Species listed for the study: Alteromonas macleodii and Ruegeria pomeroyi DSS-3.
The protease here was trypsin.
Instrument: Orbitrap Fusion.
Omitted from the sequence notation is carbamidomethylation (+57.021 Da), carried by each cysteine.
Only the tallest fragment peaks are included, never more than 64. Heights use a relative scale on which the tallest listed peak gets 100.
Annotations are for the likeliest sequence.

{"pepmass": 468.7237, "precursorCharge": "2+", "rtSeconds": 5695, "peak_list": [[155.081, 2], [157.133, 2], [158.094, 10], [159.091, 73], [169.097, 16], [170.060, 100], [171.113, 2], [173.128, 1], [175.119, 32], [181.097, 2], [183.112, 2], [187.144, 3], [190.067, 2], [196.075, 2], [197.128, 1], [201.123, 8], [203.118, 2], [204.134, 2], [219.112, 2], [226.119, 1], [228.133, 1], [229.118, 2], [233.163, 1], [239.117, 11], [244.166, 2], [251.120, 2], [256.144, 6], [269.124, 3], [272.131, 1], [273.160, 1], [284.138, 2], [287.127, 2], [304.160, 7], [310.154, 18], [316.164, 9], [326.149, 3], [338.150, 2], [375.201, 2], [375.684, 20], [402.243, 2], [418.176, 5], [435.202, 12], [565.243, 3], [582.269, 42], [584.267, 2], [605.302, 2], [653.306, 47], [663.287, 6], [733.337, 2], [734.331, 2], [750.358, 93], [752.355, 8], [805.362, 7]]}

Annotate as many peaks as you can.
175.12 [y1+ +R], 304.16 [y2+ +E], 435.20 [y3+ +M], 582.27 [y4+ +F], 653.31 [y5+ +A], 750.36 [y6+ +P], 375.68 [y6++], 284.14 [b2+ +WP], 158.09 [y1-NH3+], 418.18 [y3-NH3+], 565.24 [y4-NH3+], 733.34 [y6-NH3+], 256.14 [a2+], 169.10 [internal PA], 219.11 [internal AF], 316.16 [internal PAF], 159.09 [imm(W)]

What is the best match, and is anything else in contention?
WPAFMER
ID confidence: confident, 99%

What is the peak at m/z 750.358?
At m/z 750.358 the ion is y6+, which denotes the last 6 residues (PAFMER), charge 1+.

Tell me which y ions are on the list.
y1, y2, y3, y4, y5 and y6.